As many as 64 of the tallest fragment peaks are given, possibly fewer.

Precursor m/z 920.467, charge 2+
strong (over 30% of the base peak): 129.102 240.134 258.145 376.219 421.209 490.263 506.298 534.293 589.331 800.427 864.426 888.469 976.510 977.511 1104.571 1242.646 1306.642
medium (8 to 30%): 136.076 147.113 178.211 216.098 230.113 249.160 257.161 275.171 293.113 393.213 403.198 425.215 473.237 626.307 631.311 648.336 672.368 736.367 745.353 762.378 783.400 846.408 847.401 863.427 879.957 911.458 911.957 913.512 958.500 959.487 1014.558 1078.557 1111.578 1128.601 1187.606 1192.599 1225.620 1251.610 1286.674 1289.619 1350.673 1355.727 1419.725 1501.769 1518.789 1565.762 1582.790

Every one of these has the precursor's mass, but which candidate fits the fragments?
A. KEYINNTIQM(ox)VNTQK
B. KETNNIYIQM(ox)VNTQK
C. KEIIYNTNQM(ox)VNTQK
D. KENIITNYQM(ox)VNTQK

KEYINNTIQM(ox)VNTQK (A).

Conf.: 99%
Explained peaks: prec-CH4SO^2 = 888.469, y11 = 1306.642, y11-CH4SO = 1242.646, y1-H2O = 129.102, y4 = 490.263, b2 = 258.145, b2-H2O = 240.134, y7 = 864.426, y8 = 977.511, y3 = 376.219, b8 = 976.510, b3 = 421.209, y5 = 589.331, b4 = 534.293, y7-CH4SO = 800.427, b9 = 1104.571, a4 = 506.298, y6-CH4SO = 672.368, y6 = 736.367, y9 = 1078.557, y12-CH4SO = 1355.727, y10-CH4SO = 1128.601, y10 = 1192.599, y9-CH4SO = 1014.558, y8-CH4SO = 913.512, y12 = 1419.725, y13-CH4SO = 1518.789, b7 = 863.427, prec-NH3^2 = 911.957, b3-H2O = 403.198, y2-H2O = 257.161, b11-CH4SO = 1286.674, y11-NH3 = 1289.619, y13 = 1582.790, y1 = 147.113, y2 = 275.171, b11 = 1350.673, b7-NH3 = 846.408, b10-CH4SO = 1187.606, b10 = 1251.610, b5-NH3 = 631.311, y4-NH3 = 473.237, b13-CH4SO = 1501.769, b6-NH3 = 745.353, internal EY = 293.113, internal NT = 216.098, b8-NH3 = 959.487, b5 = 648.336, b10^2 = 626.307, immonium Y = 136.076, b6 = 762.378, prec-H2O^2 = 911.458, b13 = 1565.762, a3 = 393.213, b8-H2O = 958.500, internal TQ = 230.113